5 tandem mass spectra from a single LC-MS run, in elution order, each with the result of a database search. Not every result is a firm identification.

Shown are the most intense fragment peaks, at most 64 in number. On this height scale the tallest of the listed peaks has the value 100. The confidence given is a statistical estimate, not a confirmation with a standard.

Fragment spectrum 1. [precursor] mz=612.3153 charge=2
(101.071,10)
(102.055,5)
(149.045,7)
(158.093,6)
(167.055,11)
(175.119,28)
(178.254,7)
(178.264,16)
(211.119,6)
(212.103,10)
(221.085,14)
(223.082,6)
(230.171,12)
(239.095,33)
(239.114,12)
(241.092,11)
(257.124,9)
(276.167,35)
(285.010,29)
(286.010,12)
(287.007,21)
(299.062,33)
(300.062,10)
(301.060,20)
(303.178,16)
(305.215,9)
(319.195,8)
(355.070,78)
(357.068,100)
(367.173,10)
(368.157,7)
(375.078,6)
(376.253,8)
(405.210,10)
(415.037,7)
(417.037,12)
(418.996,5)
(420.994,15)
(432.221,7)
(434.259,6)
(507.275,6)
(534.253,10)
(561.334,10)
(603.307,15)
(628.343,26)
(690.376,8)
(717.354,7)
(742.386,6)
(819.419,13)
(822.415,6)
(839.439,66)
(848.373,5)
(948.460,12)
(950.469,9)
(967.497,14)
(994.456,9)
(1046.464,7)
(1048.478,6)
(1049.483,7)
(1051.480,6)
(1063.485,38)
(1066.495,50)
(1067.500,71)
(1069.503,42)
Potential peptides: {"(+304.21)-AANEEETR": "probable, 90%"}
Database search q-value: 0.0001
From protein: Protein diaphanous homolog 2 (Diaph2, O70566)
Taxon: Mus musculus
Observed mass: 1222.616 Da
Assignments:
(101.071,10) "n/a"
(102.055,5) "imm E"
(149.045,7) "n/a"
(158.093,6) "y1-NH3"
(167.055,11) "n/a"
(175.119,28) "y1"
(178.254,7) "n/a"
(178.264,16) "n/a"
(211.119,6) "n/a"
(212.103,10) "n/a"
(221.085,14) "n/a"
(223.082,6) "n/a"
(230.171,12) "n/a"
(239.095,33) "n/a"
(239.114,12) "n/a"
(241.092,11) "n/a"
(257.124,9) "n/a"
(276.167,35) "y2"
(285.010,29) "n/a"
(286.010,12) "n/a"
(287.007,21) "n/a"
(299.062,33) "n/a"
(300.062,10) "n/a"
(301.060,20) "n/a"
(303.178,16) "n/a"
(305.215,9) "tag ion"
(319.195,8) "n/a"
(355.070,78) "n/a"
(357.068,100) "n/a"
(367.173,10) "n/a"
(368.157,7) "n/a"
(375.078,6) "n/a"
(376.253,8) "b1"
(405.210,10) "y3"
(415.037,7) "n/a"
(417.037,12) "n/a"
(418.996,5) "n/a"
(420.994,15) "n/a"
(432.221,7) "n/a"
(434.259,6) "n/a"
(507.275,6) "n/a"
(534.253,10) "y4"
(561.334,10) "b3"
(603.307,15) "parent-H2O++"
(628.343,26) "n/a"
(690.376,8) "b4"
(717.354,7) "n/a"
(742.386,6) "n/a"
(819.419,13) "b5"
(822.415,6) "n/a"
(839.439,66) "n/a"
(848.373,5) "y7"
(948.460,12) "b6"
(950.469,9) "n/a"
(967.497,14) "n/a"
(994.456,9) "n/a"
(1046.464,7) "n/a"
(1048.478,6) "n/a"
(1049.483,7) "n/a"
(1051.480,6) "n/a"
(1063.485,38) "n/a"
(1066.495,50) "n/a"
(1067.500,71) "n/a"
(1069.503,42) "n/a"

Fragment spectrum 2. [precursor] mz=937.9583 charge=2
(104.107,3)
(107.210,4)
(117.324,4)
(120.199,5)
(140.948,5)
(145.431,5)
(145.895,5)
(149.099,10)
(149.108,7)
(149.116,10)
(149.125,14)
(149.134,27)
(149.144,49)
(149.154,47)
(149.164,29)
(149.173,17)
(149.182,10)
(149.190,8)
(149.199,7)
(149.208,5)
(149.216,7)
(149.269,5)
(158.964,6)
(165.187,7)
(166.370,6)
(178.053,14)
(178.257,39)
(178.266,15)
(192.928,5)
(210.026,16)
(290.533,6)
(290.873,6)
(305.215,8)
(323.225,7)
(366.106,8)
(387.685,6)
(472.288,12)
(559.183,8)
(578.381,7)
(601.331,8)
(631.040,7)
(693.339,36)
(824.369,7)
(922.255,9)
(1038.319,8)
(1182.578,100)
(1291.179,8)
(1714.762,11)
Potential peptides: {"(+304.21)-SEGDPSNGPEELPSR": "possible, 60%", "anything else": "possible, 40%"}
Observed mass: 1873.902 Da
Assignments:
(104.107,3) "n/a"
(107.210,4) "n/a"
(117.324,4) "n/a"
(120.199,5) "n/a"
(140.948,5) "n/a"
(145.431,5) "n/a"
(145.895,5) "n/a"
(149.099,10) "n/a"
(149.108,7) "n/a"
(149.116,10) "n/a"
(149.125,14) "n/a"
(149.134,27) "n/a"
(149.144,49) "n/a"
(149.154,47) "n/a"
(149.164,29) "n/a"
(149.173,17) "n/a"
(149.182,10) "n/a"
(149.190,8) "n/a"
(149.199,7) "n/a"
(149.208,5) "n/a"
(149.216,7) "n/a"
(149.269,5) "n/a"
(158.964,6) "n/a"
(165.187,7) "n/a"
(166.370,6) "n/a"
(178.053,14) "n/a"
(178.257,39) "n/a"
(178.266,15) "n/a"
(192.928,5) "n/a"
(210.026,16) "n/a"
(290.533,6) "n/a"
(290.873,6) "n/a"
(305.215,8) "tag ion"
(323.225,7) "n/a"
(366.106,8) "n/a"
(387.685,6) "n/a"
(472.288,12) "y4"
(559.183,8) "n/a"
(578.381,7) "n/a"
(601.331,8) "y5"
(631.040,7) "n/a"
(693.339,36) "b4"
(824.369,7) "n/a"
(922.255,9) "n/a"
(1038.319,8) "n/a"
(1182.578,100) "y11"
(1291.179,8) "n/a"
(1714.762,11) "n/a"

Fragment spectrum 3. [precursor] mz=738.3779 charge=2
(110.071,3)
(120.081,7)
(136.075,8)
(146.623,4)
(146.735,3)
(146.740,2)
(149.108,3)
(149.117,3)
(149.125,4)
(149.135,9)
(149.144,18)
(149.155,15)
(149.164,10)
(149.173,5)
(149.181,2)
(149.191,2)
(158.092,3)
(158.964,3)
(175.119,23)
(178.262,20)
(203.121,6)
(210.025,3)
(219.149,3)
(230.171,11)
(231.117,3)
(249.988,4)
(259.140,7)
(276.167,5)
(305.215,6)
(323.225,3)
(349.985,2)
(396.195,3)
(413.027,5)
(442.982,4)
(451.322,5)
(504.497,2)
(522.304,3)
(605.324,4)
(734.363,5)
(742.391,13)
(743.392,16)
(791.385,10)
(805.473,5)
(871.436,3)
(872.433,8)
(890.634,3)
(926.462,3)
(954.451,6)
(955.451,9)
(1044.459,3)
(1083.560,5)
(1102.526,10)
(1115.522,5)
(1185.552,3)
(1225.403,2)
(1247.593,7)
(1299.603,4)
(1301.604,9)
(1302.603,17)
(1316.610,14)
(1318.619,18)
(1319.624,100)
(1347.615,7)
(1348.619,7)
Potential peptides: {"(+304.21)-GNEEGYFVTR": "confident, 99%"}
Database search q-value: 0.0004
From protein: Fibulin-2 (Fbln2, P37889)
Taxon: Mus musculus
Observed mass: 1474.741 Da
Assignments:
(110.071,3) "n/a"
(120.081,7) "imm F"
(136.075,8) "imm Y"
(146.623,4) "n/a"
(146.735,3) "n/a"
(146.740,2) "n/a"
(149.108,3) "n/a"
(149.117,3) "n/a"
(149.125,4) "n/a"
(149.135,9) "n/a"
(149.144,18) "n/a"
(149.155,15) "n/a"
(149.164,10) "n/a"
(149.173,5) "n/a"
(149.181,2) "n/a"
(149.191,2) "n/a"
(158.092,3) "y1-NH3"
(158.964,3) "n/a"
(175.119,23) "y1"
(178.262,20) "n/a"
(203.121,6) "n/a"
(210.025,3) "n/a"
(219.149,3) "n/a"
(230.171,11) "n/a"
(231.117,3) "n/a"
(249.988,4) "n/a"
(259.140,7) "y2-NH3"
(276.167,5) "y2"
(305.215,6) "tag ion"
(323.225,3) "n/a"
(349.985,2) "n/a"
(396.195,3) "n/a"
(413.027,5) "n/a"
(442.982,4) "n/a"
(451.322,5) "n/a"
(504.497,2) "n/a"
(522.304,3) "y4"
(605.324,4) "b3"
(734.363,5) "b4"
(742.391,13) "y6"
(743.392,16) "n/a"
(791.385,10) "b5"
(805.473,5) "n/a"
(871.436,3) "y7"
(872.433,8) "n/a"
(890.634,3) "n/a"
(926.462,3) "a6"
(954.451,6) "b6"
(955.451,9) "n/a"
(1044.459,3) "n/a"
(1083.560,5) "n/a"
(1102.526,10) "n/a"
(1115.522,5) "n/a"
(1185.552,3) "n/a"
(1225.403,2) "n/a"
(1247.593,7) "n/a"
(1299.603,4) "n/a"
(1301.604,9) "n/a"
(1302.603,17) "n/a"
(1316.610,14) "n/a"
(1318.619,18) "n/a"
(1319.624,100) "n/a"
(1347.615,7) "n/a"
(1348.619,7) "n/a"

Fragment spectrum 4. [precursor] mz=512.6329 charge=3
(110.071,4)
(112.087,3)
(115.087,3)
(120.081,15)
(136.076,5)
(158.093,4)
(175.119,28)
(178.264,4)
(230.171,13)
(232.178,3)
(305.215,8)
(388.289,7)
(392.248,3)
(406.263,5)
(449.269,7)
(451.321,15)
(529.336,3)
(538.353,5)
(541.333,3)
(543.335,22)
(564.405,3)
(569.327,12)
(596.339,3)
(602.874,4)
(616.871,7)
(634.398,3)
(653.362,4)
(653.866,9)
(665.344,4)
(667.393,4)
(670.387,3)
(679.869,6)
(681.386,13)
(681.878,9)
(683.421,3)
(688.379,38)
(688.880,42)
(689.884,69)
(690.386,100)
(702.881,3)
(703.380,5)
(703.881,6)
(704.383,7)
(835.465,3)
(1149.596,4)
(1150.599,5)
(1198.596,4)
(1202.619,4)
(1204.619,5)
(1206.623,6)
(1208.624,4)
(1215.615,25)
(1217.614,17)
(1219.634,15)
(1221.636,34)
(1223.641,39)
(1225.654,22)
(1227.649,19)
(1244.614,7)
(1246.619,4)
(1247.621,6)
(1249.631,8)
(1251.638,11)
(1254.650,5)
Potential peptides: {"(+304.21)-SGFGK(+304.21)FER": "probable, 90%"}
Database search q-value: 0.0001
Observed mass: 1534.877 Da
Assignments:
(110.071,4) "n/a"
(112.087,3) "imm R-NH3"
(115.087,3) "n/a"
(120.081,15) "imm F"
(136.076,5) "n/a"
(158.093,4) "y1-NH3"
(175.119,28) "y1"
(178.264,4) "n/a"
(230.171,13) "n/a"
(232.178,3) "n/a"
(305.215,8) "tag ion"
(388.289,7) "n/a"
(392.248,3) "b1"
(406.263,5) "n/a"
(449.269,7) "b2"
(451.321,15) "n/a"
(529.336,3) "n/a"
(538.353,5) "n/a"
(541.333,3) "n/a"
(543.335,22) "b5++"
(564.405,3) "n/a"
(569.327,12) "n/a"
(596.339,3) "b3"
(602.874,4) "n/a"
(616.871,7) "b6++"
(634.398,3) "n/a"
(653.362,4) "b4"
(653.866,9) "n/a"
(665.344,4) "n/a"
(667.393,4) "n/a"
(670.387,3) "n/a"
(679.869,6) "n/a"
(681.386,13) "b7++"
(681.878,9) "n/a"
(683.421,3) "n/a"
(688.379,38) "n/a"
(688.880,42) "n/a"
(689.884,69) "n/a"
(690.386,100) "n/a"
(702.881,3) "n/a"
(703.380,5) "n/a"
(703.881,6) "n/a"
(704.383,7) "n/a"
(835.465,3) "n/a"
(1149.596,4) "n/a"
(1150.599,5) "n/a"
(1198.596,4) "n/a"
(1202.619,4) "n/a"
(1204.619,5) "n/a"
(1206.623,6) "n/a"
(1208.624,4) "n/a"
(1215.615,25) "n/a"
(1217.614,17) "n/a"
(1219.634,15) "n/a"
(1221.636,34) "n/a"
(1223.641,39) "n/a"
(1225.654,22) "n/a"
(1227.649,19) "n/a"
(1244.614,7) "n/a"
(1246.619,4) "n/a"
(1247.621,6) "n/a"
(1249.631,8) "n/a"
(1251.638,11) "n/a"
(1254.650,5) "n/a"

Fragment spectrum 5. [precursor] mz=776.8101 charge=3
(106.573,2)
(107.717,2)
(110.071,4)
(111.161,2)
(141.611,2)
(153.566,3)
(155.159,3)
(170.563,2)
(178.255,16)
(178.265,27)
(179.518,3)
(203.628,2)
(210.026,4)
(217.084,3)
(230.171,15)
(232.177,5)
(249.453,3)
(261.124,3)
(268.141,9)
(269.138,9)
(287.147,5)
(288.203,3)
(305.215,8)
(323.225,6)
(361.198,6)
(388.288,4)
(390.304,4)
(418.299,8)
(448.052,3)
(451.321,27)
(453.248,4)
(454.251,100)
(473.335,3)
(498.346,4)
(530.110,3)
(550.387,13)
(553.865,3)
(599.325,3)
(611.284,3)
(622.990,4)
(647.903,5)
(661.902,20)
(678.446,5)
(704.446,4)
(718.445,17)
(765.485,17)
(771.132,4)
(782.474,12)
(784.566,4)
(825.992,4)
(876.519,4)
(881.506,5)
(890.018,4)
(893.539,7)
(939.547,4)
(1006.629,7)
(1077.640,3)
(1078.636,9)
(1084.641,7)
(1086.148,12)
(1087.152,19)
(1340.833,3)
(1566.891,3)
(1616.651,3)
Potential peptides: {"(+304.21)-LK(+304.21)QQSELQSQVK(+304.21)": "confident, 99%"}
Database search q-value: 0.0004
From protein: LIM zinc-binding domain-containing Nebulette (Nebl, Q9DC07)
Taxon: Mus musculus
Observed mass: 2327.408 Da
Assignments:
(106.573,2) "n/a"
(107.717,2) "n/a"
(110.071,4) "n/a"
(111.161,2) "n/a"
(141.611,2) "n/a"
(153.566,3) "n/a"
(155.159,3) "n/a"
(170.563,2) "n/a"
(178.255,16) "n/a"
(178.265,27) "n/a"
(179.518,3) "n/a"
(203.628,2) "n/a"
(210.026,4) "n/a"
(217.084,3) "n/a"
(230.171,15) "n/a"
(232.177,5) "n/a"
(249.453,3) "n/a"
(261.124,3) "n/a"
(268.141,9) "n/a"
(269.138,9) "n/a"
(287.147,5) "n/a"
(288.203,3) "n/a"
(305.215,8) "tag ion"
(323.225,6) "n/a"
(361.198,6) "n/a"
(388.288,4) "n/a"
(390.304,4) "a1"
(418.299,8) "b1"
(448.052,3) "n/a"
(451.321,27) "y1"
(453.248,4) "n/a"
(454.251,100) "n/a"
(473.335,3) "n/a"
(498.346,4) "n/a"
(530.110,3) "n/a"
(550.387,13) "y2"
(553.865,3) "b4++"
(599.325,3) "n/a"
(611.284,3) "n/a"
(622.990,4) "n/a"
(647.903,5) "n/a"
(661.902,20) "b6++"
(678.446,5) "y3"
(704.446,4) "n/a"
(718.445,17) "b7++"
(765.485,17) "y4"
(771.132,4) "parent-NH3+++"
(782.474,12) "b8++"
(784.566,4) "n/a"
(825.992,4) "b9++"
(876.519,4) "y5-NH3"
(881.506,5) "b10-NH3++"
(890.018,4) "b10++"
(893.539,7) "y5"
(939.547,4) "b11++"
(1006.629,7) "y6"
(1077.640,3) "n/a"
(1078.636,9) "n/a"
(1084.641,7) "n/a"
(1086.148,12) "n/a"
(1087.152,19) "n/a"
(1340.833,3) "n/a"
(1566.891,3) "n/a"
(1616.651,3) "n/a"

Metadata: The biological source of the sample is Mus musculus. The study asks how mutant CHCHD10 drives metabolic rewiring and the mitochondrial integrated stress response in the heart before bioenergetic failure. Heart tissue from CHCHD10 knock-in mutant mice and wild-type controls was profiled by proteomics. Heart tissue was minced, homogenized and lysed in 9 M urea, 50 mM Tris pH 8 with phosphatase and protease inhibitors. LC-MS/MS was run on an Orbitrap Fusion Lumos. Conditions of this sample: material: heart. Proteolysis was carried out with trypsin. Which instrument and fragmentation? Orbitrap Fusion Lumos and HCD.